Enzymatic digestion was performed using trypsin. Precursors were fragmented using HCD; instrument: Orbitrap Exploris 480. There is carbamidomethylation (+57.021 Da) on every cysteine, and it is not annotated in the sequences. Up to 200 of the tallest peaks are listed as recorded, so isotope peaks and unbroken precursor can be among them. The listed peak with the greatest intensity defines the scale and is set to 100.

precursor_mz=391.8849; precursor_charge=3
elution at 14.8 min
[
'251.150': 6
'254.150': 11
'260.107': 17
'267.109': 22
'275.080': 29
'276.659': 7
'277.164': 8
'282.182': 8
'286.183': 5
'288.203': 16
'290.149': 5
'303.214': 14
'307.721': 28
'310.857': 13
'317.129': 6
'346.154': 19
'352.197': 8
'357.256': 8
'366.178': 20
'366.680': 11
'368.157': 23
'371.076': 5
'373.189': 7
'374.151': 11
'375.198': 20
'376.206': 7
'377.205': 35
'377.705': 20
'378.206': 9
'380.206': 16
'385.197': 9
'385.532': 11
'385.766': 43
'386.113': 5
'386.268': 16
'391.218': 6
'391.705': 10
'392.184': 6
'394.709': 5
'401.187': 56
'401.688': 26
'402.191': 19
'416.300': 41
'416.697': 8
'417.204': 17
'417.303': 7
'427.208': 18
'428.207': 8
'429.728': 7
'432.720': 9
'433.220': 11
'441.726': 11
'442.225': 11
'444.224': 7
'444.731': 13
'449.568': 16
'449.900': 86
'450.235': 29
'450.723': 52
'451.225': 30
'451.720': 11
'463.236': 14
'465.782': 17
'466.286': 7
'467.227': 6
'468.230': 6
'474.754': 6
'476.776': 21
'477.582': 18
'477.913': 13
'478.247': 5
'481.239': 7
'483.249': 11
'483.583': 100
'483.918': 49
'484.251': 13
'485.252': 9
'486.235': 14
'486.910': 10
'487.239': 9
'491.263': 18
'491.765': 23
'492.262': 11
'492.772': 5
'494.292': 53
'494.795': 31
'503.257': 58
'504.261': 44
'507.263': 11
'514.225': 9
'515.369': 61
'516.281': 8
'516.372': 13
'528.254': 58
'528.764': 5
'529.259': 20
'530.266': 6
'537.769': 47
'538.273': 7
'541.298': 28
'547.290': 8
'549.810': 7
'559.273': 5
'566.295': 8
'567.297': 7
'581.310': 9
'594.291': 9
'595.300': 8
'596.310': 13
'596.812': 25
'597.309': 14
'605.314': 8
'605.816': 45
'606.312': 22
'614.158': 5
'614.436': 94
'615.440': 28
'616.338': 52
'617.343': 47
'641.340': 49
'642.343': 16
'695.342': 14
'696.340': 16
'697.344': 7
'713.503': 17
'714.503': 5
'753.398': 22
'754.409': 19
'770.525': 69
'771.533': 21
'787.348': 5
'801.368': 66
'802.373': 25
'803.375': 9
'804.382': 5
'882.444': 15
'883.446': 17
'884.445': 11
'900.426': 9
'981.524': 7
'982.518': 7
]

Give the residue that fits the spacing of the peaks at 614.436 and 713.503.
The residue matching the gap of 99.067 is valine (V), residue mass 99.068.

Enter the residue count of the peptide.
Its length is 11 residues.

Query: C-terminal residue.
Arginine (R).

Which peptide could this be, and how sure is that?
- GEGCGVVVLKR, probability 99%

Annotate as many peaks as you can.
y2 = 303.214, y3 = 416.300, y4 = 515.369, y5 = 614.436, y5^2+ = 307.721, y6 = 713.503, y6^2+ = 357.256, y7 = 770.525, y7^2+ = 385.766, y8^2+ = 465.782, y8^3+ = 310.857, y9^2+ = 494.292, y10-18^2+ = 549.810, b4-18 = 386.113, b10-18 = 981.524, b10-18^2+ = 491.263, internal-GCG = 275.080, internal-CGV = 317.129, internal-GCGV = 374.151, y7^2+ iso1 = 386.268, y3 iso1 = 417.303, y8^2+ iso1 = 466.286, y9^2+ iso1 = 494.795, y4 iso1 = 516.372, y5 iso1 = 615.440, y6 iso1 = 714.503, y7 iso1 = 771.533
Looks chimeric with: LTHEVVEHLQEAR (4+, m/z 390.96): b3 = 352.197, y3 = 375.198, b4 = 481.239, y4 = 503.257, y5 = 616.338, y6 = 753.398, y7 = 882.444